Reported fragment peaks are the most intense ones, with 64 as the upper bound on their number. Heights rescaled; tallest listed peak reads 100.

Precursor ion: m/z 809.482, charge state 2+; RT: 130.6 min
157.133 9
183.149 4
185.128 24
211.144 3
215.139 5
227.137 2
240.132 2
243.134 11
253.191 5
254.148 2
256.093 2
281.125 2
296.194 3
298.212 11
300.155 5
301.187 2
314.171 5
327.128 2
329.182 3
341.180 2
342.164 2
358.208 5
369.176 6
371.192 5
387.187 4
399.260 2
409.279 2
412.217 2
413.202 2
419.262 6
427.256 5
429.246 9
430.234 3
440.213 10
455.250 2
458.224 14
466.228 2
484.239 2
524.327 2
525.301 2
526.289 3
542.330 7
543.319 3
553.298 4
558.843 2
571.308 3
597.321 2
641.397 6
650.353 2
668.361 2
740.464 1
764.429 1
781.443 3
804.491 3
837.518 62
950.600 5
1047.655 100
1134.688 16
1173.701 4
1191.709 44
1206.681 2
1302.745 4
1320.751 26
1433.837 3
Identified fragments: y(3) (301.187), y(4) (358.208), y(5) (429.246), y(6) (542.330), y(7) (641.397), y(8) (740.464), y(9) (837.518), y(9) 2+ (419.262), y(10) (950.600), y(11) (1047.655), y(11) 2+ (524.327), y(12) (1134.688), y(13) (1191.709), y(14) (1320.751), y(15) (1433.837), b(2) (185.128), b(3) (298.212), b(4) (427.256), b(6) (571.308), b(7) (668.361), b(8) (781.443), y(2)-NH3 (227.137), y(4)-NH3 (341.180), y(5)-NH3 (412.217), y(6)-NH3 (525.301), y(12)-H2O 2+ (558.843), y(13)-H2O (1173.701), y(14)-H2O (1302.745), b(6)-H2O (553.298), b(7)-H2O (650.353), a(2) (157.133), a(4) (399.260), internal PI-CO (183.149), internal PI (211.144), internal IE-CO (215.139), internal IE (243.134), internal PVV (296.194), internal IEG (300.155), internal AIE (314.171), internal AIEG (371.192), internal IEGS (387.187), internal IPVV (409.279)
Best match: LAIEGSPIPVVIAGGPK (very strong)
Protein's organism: Aquifex aeolicus
Neutral mass: 1616.949 Da

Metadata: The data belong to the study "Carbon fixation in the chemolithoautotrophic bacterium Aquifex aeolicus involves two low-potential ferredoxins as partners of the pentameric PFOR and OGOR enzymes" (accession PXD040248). Source organism: Aquifex aeolicus. Experimental condition: strain: VF5; material: cells; medium: SME mineral medium with thiosulfate under H2/CO2; time: late exponential phase; extract: total protein extract (5% SDS), S-Trap digestion. Protein cleavage by trypsin. Spectra from Q Exactive, fragmentation method HCD.